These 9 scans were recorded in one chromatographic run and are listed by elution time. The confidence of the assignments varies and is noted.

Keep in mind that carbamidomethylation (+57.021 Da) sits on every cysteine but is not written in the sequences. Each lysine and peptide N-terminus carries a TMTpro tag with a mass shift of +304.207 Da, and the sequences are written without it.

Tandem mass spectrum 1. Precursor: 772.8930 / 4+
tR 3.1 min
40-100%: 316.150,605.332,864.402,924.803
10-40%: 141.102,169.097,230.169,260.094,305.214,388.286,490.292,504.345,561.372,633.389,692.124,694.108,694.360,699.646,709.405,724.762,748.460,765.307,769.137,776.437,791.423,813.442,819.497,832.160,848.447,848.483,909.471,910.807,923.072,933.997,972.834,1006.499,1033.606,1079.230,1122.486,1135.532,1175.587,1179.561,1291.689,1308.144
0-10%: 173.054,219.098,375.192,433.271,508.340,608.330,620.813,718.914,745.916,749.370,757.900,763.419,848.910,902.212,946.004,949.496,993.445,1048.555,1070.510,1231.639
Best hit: GAGDGSDEEVDGKADGAEAKPAE picked at isotope +1
Match probability: 99%
Modifications: only the fixed ones
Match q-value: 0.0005
Taxon: Homo sapiens
Measured neutral mass: 3087.543 Da (M+1 peak)
Assignments:
y2+	219.10
y3+	316.15
y4+	748.46
y5+	819.50
y13++	934.00
b2+	433.27
b3+	490.29
b4+	605.33
b6+	749.37
b7+	864.40
b8+	993.45
b9+	1122.49
b15++	1006.50
b17++	1070.51
b20+++	924.80
int(EAK)	633.39
tag ion	305.21

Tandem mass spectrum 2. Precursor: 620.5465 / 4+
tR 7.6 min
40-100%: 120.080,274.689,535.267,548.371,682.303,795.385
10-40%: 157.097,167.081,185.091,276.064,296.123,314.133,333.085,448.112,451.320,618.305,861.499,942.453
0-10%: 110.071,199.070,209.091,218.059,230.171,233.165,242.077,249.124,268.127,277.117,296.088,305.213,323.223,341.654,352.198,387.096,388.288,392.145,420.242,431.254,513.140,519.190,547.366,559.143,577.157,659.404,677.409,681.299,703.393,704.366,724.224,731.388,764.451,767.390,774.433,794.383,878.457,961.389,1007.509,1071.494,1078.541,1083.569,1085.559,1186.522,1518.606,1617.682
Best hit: DDM(ox)IFEDCGDVPSEPK picked at isotope +1
Match probability: 99%
Modifications: oxidation on M3
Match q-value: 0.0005
Taxon: Homo sapiens
Measured neutral mass: 2478.157 Da (M+1 peak)
Assignments:
y1+	451.32
y2+	548.37
y2++	274.69
y3+	677.41
y4+	764.45
y5+	861.50
y5++	431.25
b1+	420.24
b2+	535.27
b3+	682.30
b4+	795.39
b5+	942.45
b6+	1071.49
b7+	1186.52
b10+	1518.61
b11+	1617.68
y3-H2O+	659.40
b3-CH4SO+	618.31
b4-CH4SO+	731.39
b5-CH4SO+	878.46
a4+	767.39
int(PS-CO)	157.10
int(PS-H2O)	167.08
int(PS)	185.09
int(CG)	218.06
int(FE-CO)	249.12
int(DC)	276.06
int(FE)	277.12
int(PSE-H2O)	296.12
int(PSE)	314.13
int(DCG)	333.09
int(FED)	392.15
int(DCGD)	448.11
imm(F)	120.08
tag ion	305.21

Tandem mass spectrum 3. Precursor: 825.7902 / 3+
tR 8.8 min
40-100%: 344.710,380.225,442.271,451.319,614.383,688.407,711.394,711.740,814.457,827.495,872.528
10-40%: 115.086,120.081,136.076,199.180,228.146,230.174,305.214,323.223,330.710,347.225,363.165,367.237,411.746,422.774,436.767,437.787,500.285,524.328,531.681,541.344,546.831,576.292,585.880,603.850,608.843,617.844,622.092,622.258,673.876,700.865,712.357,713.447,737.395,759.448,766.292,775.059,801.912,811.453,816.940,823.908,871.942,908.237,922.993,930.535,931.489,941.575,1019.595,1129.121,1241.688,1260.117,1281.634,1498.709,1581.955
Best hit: HVFAIFNTEQRN(deam)VYK
Match probability: 65%
Alternative assignments: HVFAIFNTEQ(deam)RNVYK (25%)
Taxon: Homo sapiens
Measured neutral mass: 2474.349 Da
Assignments for the leading candidate:
y1+	451.32
y2+	614.38
y3+	713.45
y7+	1241.69
b1+	442.27
b2+	541.34
b3+	688.41
b3++	344.71
b4+	759.45
b4++	380.23
b5+	872.53
b5++	436.77
b6+	1019.60
b8++	617.84
b13++	931.49
y4-NH3+	811.45
b8-H2O++	608.84
b10-H2O++	737.40
b13-NH3++	922.99
int(FNT)	363.17
imm(F)	120.08
imm(Y)	136.08
tag ion	305.21

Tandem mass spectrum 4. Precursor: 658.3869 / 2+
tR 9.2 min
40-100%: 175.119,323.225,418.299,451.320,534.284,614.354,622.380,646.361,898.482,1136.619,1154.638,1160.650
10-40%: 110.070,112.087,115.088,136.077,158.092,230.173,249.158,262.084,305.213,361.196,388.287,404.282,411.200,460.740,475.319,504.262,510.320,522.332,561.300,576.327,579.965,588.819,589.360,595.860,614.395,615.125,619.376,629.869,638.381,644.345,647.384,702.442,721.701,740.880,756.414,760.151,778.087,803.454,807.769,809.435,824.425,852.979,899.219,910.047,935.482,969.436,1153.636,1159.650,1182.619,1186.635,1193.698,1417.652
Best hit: IGNLLYYR
Match probability: 95%
Modifications: only the fixed ones
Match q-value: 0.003
Taxon: Homo sapiens
Measured neutral mass: 1314.759 Da
Assignments:
y1+	175.12
y7+	898.48
b1+	418.30
b2+	475.32
b3+	589.36
b4+	702.44
y1-NH3+	158.09
y6-NH3+	824.43
imm(R-NH3)	112.09
imm(Y)	136.08
tag ion	305.21

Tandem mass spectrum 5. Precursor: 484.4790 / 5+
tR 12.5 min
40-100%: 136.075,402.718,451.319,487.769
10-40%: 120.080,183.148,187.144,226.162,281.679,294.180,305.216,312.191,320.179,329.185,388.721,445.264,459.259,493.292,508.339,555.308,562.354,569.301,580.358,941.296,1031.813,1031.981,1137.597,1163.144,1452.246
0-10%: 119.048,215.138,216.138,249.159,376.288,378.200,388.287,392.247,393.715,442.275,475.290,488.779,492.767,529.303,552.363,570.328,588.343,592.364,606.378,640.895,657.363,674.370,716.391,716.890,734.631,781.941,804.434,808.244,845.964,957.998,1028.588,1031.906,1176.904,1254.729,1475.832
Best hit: HSQFIGYPITLYLEK picked at isotope +1
Match probability: 85%
Alternative assignments: HSQFLGYPITLYLEK picked at isotope +1 (15%)
Modifications: only the fixed ones
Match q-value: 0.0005
Measured neutral mass: 2417.359 Da (M+1 peak)
Assignments for the leading candidate:
y1+	451.32
y1++	226.16
y2+	580.36
y7++	592.36
y8++	640.90
b1+	442.28
b2+	529.30
b3+	657.36
b3++	329.19
b4+	804.43
b4++	402.72
b5++	459.26
b6++	487.77
b7+	1137.60
b7++	569.30
b9++	674.37
y2-H2O+	562.35
y2-H2O++	281.68
b3-H2O++	320.18
b4-H2O++	393.72
b10-NH3++	716.39
int(IT-CO)	187.14
int(IT)	215.14
int(PIT-H2O)	294.18
int(PIT)	312.19
int(TLY)	378.20
imm(F)	120.08
imm(Y)	136.08
tag ion	305.22
b10-NH3++ M+1	716.89

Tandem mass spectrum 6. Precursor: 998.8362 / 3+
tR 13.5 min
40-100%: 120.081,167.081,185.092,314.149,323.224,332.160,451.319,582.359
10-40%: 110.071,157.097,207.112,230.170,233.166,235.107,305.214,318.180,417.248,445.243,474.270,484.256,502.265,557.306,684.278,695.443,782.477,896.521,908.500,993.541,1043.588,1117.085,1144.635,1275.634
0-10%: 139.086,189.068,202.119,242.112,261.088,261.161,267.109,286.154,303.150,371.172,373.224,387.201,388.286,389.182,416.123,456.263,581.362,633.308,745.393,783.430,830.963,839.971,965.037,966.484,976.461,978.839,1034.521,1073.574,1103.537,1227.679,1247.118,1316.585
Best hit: PSFLGMESCGIHETTFNSIMK
Match probability: 90%
Modifications: only the fixed ones
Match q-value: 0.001
Measured neutral mass: 2993.487 Da
Assignments:
y1+	451.32
y2+	582.36
y3+	695.44
y4+	782.48
y5+	896.52
y6+	1043.59
y7+	1144.64
b15++	976.46
y8-H2O+	1227.68
int(FLG)	318.18
imm(H)	110.07
imm(F)	120.08
tag ion	305.21

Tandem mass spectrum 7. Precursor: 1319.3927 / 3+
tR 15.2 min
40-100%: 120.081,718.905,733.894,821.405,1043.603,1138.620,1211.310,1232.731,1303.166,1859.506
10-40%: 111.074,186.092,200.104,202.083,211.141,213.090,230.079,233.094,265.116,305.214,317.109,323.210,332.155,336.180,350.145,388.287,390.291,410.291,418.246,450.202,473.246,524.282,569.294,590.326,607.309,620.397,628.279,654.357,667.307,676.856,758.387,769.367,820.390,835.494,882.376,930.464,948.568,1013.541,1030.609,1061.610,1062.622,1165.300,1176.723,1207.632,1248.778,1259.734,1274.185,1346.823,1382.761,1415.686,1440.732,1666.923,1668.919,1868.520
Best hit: TITDVINIGIGGSDLGPLM(ox)VTEALKPYSSGGPR picked at isotope +3
Match probability: 30%
Alternative assignments: TITDVINIGIGGSDLGP(ox)LMVTEALKPYSSGGPR picked at isotope +3 (5%)
Measured neutral mass: 3955.156 Da (M+3 peak)
Assignments for the leading candidate:
y5+	473.25
y8+	820.39
y11++	718.91
y13+	1666.92
y16++	1013.54
b3+	620.40
b7+	1061.61
y19-NH3++	1138.62
b7-H2O+	1043.60
tag ion	305.21
b7+ M+1	1062.62

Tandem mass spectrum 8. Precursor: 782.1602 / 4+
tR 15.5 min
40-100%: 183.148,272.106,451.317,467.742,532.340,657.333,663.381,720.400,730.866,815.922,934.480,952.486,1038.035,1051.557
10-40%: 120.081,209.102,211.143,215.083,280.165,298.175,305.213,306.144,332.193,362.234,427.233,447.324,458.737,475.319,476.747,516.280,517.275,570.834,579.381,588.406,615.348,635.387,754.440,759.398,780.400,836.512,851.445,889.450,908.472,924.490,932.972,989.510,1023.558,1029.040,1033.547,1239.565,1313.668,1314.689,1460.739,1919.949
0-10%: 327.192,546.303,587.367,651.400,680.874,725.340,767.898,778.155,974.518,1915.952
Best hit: GIGMGMTVPISFAVFPNEDGSLQK and a sodium ion in place of a proton (+21.982 Da), position not fixed by the fragments
Match probability: 90%
Taxon: Homo sapiens
Measured neutral mass: 3124.612 Da
Assignments:
y1+	451.32
y2+	579.38
y5+	836.51
y9+	1313.67
y9++	657.33
y10+	1460.74
y10++	730.87
y11++	780.40
y12++	815.92
y13++	889.45
y14++	932.97
y15++	989.51
y16++	1038.04
b1+	362.23
b2+	475.32
b3+	532.34
b4+	663.38
b5+	720.40
b6+	851.45
b7+	952.49
b8+	1051.56
y16-H2O++	1029.04
b7-H2O+	934.48
b8-H2O+	1033.55
a2+	447.32
a4+	635.39
a7+	924.49
a8+	1023.56
int(PI-CO)	183.15
int(PI)	211.14
int(TVP-H2O)	280.17
int(TVP)	298.18
int(SFA)	306.14
int(PISFA)	516.28
int(PISFAV)	615.35
imm(F)	120.08
tag ion	305.21

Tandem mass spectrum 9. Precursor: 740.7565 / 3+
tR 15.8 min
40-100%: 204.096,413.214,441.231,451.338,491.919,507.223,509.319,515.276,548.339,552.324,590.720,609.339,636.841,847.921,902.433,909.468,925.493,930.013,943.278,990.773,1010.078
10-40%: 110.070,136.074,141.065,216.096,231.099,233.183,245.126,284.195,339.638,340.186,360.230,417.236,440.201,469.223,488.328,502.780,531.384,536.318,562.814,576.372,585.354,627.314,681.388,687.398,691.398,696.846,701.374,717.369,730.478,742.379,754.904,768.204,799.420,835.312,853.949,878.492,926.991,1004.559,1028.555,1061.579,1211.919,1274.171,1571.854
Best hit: SLADELALVDVLED(-h2o)K
Match probability: 30%
Measured neutral mass: 2219.248 Da
Assignments:
y2+	548.34
y6++	502.78
y7++	552.32
b3+	576.37
b4+	691.40
b7+	1004.56

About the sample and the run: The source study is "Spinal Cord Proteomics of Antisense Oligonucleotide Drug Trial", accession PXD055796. Sample organism: Homo sapiens. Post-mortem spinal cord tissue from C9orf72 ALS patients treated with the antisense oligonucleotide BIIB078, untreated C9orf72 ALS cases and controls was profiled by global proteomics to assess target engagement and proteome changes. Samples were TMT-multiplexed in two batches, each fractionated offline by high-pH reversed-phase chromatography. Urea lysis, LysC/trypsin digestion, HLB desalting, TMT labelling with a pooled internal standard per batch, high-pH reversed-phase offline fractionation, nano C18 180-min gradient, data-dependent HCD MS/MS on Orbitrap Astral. Sample conditions: run type: fraction series; material: spinal cord tissue; extract: high-pH reversed-phase peptide fraction; fraction: 28. The sample was digested using trypsin. Tandem mass spectra were obtained on Orbitrap Astral by means of HCD fragmentation.